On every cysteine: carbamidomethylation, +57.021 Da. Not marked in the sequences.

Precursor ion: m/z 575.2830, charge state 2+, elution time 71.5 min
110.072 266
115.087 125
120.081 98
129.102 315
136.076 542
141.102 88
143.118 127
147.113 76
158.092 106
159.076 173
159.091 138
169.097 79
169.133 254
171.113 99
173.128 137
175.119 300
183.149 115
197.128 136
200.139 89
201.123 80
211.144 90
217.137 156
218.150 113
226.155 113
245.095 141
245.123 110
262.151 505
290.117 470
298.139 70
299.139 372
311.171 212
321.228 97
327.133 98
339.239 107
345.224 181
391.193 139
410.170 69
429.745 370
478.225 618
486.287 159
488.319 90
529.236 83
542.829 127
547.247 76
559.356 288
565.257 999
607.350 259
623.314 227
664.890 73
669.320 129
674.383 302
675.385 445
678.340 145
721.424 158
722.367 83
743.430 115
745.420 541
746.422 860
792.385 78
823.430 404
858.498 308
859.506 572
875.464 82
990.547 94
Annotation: 175.119 -> y1, 345.224 -> y3, 623.314 -> y5, 823.430 -> y7, 327.133 -> b2, 158.092 -> y1-NH3, 410.170 -> b3-H2O, 299.139 -> a2, 136.076 -> Imm-Y
Proposed sequence: YYTVYDLGR
Confidence: very high, 98%
Bonds covered: 4 of 8
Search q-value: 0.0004
Observed mass: 1148.551 Da
Residues the ladder does not order: T3-V4, Y5-D6, L7-G8
Probably mixed in: TGMLADASIIR [z=2] - 159.076 -> b2, 290.117 -> b3, 488.319 -> y4, 559.356 -> y5, 674.383 -> y6, 745.420 -> y7, 858.498 -> y8

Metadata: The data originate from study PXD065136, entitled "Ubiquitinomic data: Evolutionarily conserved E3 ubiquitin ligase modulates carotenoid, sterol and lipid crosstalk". Species: Phaffia rhodozyma. Sample conditions: strain: CBS 6938; genotype: wild type; material: cells; time: 12 h culture; extract: K-ε-GG ubiquitin remnant peptide enrichment. The peptides result from digestion with trypsin. Fragmentation by HCD; spectra measured on Q Exactive HF-X.